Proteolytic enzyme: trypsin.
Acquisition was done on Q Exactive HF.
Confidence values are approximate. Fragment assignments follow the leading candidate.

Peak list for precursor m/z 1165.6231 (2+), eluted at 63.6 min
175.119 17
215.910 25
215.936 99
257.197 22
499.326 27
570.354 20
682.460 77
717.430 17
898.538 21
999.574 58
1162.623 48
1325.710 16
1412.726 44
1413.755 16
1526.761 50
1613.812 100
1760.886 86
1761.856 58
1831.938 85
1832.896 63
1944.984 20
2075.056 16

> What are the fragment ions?
175.119 is y_1, 257.197 is b_2, 499.326 is b_4, 570.354 is b_5, 682.460 is y_6, 717.430 is b_6, 898.538 is y_8, 999.574 is y_9, 1325.710 is y_11, 1412.726 is y_12, 1526.761 is y_13, 1613.812 is y_14, 1760.886 is y_15, 1831.938 is y_16, 1944.984 is y_17

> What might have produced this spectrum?
KKEIAFSNSYYTSEPVLVVR [99%]